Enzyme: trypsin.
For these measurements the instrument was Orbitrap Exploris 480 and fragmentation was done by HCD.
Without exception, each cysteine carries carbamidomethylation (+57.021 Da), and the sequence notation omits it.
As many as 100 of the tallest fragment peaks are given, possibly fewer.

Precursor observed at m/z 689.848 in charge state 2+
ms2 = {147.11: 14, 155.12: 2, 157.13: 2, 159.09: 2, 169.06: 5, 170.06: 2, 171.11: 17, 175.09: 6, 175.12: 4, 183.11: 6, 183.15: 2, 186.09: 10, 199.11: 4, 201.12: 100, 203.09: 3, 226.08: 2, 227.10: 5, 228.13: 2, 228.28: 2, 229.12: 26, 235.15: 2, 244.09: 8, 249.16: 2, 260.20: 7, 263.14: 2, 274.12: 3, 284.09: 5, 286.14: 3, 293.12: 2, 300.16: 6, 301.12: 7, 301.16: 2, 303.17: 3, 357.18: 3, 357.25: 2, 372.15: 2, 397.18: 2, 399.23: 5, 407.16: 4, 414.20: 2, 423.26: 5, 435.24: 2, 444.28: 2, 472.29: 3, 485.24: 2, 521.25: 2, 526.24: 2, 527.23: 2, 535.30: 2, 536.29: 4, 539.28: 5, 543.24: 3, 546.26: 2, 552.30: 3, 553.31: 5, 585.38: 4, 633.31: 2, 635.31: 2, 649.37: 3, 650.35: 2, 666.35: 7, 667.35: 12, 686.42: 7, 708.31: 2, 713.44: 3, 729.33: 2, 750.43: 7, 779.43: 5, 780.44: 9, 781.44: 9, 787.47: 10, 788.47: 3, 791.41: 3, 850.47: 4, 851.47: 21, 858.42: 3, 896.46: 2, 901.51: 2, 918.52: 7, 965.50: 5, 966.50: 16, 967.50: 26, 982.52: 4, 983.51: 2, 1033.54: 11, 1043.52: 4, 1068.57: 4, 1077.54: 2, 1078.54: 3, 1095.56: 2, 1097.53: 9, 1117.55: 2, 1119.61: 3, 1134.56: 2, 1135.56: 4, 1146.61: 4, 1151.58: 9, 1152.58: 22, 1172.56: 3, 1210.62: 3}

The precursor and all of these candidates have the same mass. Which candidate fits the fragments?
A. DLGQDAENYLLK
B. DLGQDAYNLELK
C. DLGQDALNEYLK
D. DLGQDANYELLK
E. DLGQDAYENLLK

(C)

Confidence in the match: 99%
Peak annotations: y1+ at 147.11, a2+ at 201.12, b2+ at 229.12, y2+ at 260.20, b3+ at 286.14, int DAL at 300.16, int GQD at 301.12, int LNE at 357.18, int GQDA at 372.15, int NEY at 407.16, b4+ at 414.20, y3+ at 423.26, y4+ at 552.30, y5+ at 666.35, y6+ at 779.43, y7+ at 850.47, y8+ at 965.50